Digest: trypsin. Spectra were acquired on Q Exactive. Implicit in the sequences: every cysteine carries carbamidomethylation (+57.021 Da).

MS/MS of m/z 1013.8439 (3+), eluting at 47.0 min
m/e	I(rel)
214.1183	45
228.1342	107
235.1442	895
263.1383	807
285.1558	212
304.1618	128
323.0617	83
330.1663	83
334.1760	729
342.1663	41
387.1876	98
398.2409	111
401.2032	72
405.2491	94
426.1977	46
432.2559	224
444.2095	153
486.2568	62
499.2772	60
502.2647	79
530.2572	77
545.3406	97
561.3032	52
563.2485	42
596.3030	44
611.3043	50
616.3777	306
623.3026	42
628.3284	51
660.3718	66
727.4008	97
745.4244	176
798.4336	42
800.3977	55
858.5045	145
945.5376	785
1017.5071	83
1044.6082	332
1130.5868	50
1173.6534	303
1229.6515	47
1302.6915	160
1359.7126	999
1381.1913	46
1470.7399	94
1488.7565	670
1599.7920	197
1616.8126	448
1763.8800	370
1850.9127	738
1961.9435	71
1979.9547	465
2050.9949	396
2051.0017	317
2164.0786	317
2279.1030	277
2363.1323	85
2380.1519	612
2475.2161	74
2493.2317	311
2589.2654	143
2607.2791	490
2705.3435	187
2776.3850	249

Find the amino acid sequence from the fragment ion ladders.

The precursor is at m/z 1013.8439, its charge is 3+, and its neutral mass is 3038.510 Da.

y series, reading in from the C-terminus, initial value water plus a proton (19.018):
y2 304.1618: +285.1440 = perhaps E + R, or V + W (order unknown)
y3 432.2559: +128.0941 = K
y4 545.3406: +113.0847 = L/I
y5 616.3777: +71.0371 = A
y6 745.4244: +129.0467 = E
y7 858.5045: +113.0801 = L/I
y8 945.5376: +87.0331 = S
y9 1044.6082: +99.0706 = V
y10 1173.6534: +129.0452 = E
y11 1302.6915: +129.0381 = E
y12 1359.7126: +57.0211 = G
y13 1488.7565: +129.0439 = E
y14 1616.8126: +128.0561 = Q
y15 1763.8800: +147.0674 = F
y16 1850.9127: +87.0327 = S
y17 1979.9547: +129.0420 = E
y18 2050.9949: +71.0402 = A
y19 2164.0786: +113.0837 = L/I
y20 2279.1030: +115.0244 = D
y21 2380.1519: +101.0489 = T
y22 2493.2317: +113.0798 = L/I
y23 2607.2791: +114.0474 = N
Step from the last y ion to MH+: 432.24 = a gap, not read here

b ladder from the N-terminus, baseline proton = 1.007:
b2 263.1383: +262.1310 = perhaps V + Y (order unknown)
b3 334.1760: +71.0377 = A
b 660.3718: +326.1958 = a gap, not read here

b 334.1760 plus y 2607.2791 differs from the neutral mass plus two protons by 99.07 = V

These steps get as far as [262.1310]AVNLTDLAESFQEGEEVSLEALK[285.1440], leaving the gaps open. Leu and Ile weigh the same, so both are written L.

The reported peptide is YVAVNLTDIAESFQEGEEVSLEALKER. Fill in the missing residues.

262.1310 = YV (calculated 262.132)
285.1440 = ER (calculated 285.144)
The whole peptide comes to 3038.508 Da, against 3038.510 measured.

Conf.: near certain, 99%
Interpreted peaks: internal VN at 214.1183, internal NL at 228.1342, a2 at 235.1442, b2 at 263.1383, internal AVN at 285.1558, y2 at 304.1618, internal LTD at 330.1663, b3 at 334.1760, internal AVNL at 398.2409, internal TDIA at 401.2032, y3 at 432.2559, internal NLTD at 444.2095, b5-NH3 at 530.2572, y4 at 545.3406, y5 at 616.3777, b6 at 660.3718, y6 at 745.4244, y14-NH3++ at 800.3977, y7 at 858.5045, y8 at 945.5376, y9 at 1044.6082, y10 at 1173.6534, y11 at 1302.6915, y12 at 1359.7126, y13-H2O at 1470.7399, y13 at 1488.7565, y14-NH3 at 1599.7920, y14 at 1616.8126, y15 at 1763.8800, y16 at 1850.9127, y17-H2O at 1961.9435, y17 at 1979.9547, y18 at 2050.9949, y19 at 2164.0786, y20 at 2279.1030, y21-NH3 at 2363.1323, y21 at 2380.1519, y22-H2O at 2475.2161, y22 at 2493.2317, y23-H2O at 2589.2654, y23 at 2607.2791